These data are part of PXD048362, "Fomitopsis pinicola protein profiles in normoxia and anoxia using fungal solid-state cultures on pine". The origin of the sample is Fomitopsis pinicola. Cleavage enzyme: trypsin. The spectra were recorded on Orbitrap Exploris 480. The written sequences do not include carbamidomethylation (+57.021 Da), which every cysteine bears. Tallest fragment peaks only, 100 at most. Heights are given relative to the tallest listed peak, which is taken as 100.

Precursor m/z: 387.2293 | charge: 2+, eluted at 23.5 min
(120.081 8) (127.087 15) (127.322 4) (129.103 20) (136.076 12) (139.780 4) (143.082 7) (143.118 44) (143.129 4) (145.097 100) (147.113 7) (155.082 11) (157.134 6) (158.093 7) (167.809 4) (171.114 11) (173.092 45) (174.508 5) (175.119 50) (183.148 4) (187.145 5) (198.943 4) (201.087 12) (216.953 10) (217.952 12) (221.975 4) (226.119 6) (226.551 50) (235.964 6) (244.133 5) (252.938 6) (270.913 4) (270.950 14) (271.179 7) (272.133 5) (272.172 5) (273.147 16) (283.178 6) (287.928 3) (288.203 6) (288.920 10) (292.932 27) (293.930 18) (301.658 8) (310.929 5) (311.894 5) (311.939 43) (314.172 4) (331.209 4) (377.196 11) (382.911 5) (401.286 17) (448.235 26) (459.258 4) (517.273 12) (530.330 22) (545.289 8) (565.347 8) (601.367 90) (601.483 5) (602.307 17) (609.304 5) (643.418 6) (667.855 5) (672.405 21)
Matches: {"TAAEILR": "99%"}
Modified residues: none
Elemental formula: C33H60N10O11
Theoretical neutral mass: 772.4443 Da
Mass error: -0.3 ppm
Cleavages seen: 6 of 6
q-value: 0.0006
Protein: Nuclear pore protein (FOMPIDRAFT_1051823, S8E3S0)
Observed mass: 772.444 Da
Fragment assignments: {"int(AA)": 143.08, "a2": 145.10, "b2-H2O": 155.08, "y1-NH3": 158.09, "b2": 173.09, "y1": 175.12, "int(AE)": 201.09, "b3-H2O": 226.12, "y2-NH3": 271.18, "y2": 288.20, "int(AEI)": 314.17, "y3": 401.29, "y4": 530.33, "y5": 601.37, "y6": 672.41}